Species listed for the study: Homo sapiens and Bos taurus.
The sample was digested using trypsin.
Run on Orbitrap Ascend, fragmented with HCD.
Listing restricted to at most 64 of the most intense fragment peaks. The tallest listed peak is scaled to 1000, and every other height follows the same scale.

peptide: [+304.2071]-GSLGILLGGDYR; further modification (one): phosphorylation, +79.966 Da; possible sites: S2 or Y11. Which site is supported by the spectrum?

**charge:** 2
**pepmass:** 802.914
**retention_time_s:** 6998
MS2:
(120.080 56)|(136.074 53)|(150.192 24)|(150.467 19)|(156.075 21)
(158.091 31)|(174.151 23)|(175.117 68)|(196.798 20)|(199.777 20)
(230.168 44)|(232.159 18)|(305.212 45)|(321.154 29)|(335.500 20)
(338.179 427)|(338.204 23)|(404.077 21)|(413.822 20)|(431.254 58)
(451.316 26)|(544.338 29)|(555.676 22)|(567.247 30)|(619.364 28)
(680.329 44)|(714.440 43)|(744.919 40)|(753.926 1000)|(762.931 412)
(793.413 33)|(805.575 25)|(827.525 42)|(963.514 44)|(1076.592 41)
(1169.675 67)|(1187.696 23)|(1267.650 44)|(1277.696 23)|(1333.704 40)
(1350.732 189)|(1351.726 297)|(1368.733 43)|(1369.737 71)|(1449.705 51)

y2 at 338.179, y6 at 680.329 and b10 at 1267.650 will fit S2 but will not fit Y11. The residue carrying it is S2: [+304.2071]-GS[+79.9663]LGILLGGDYR.

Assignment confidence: 99%
Peak annotations: y1 = 175.117 | y2 = 338.179 | y5 = 567.247 | y6 = 680.329 | y7 = 793.413 | y9 = 963.514 | y10 = 1076.592 | b10 = 1267.650 | y1-17 = 158.091 | y2-17 = 321.154 | b2-98 = 431.254 | b3-98 = 544.338 | b5-98 = 714.440 | b6-98 = 827.525 | b10-98 = 1169.675 | prec-98^2 = 753.926 | imm. Y = 136.074 | intact tag = 305.212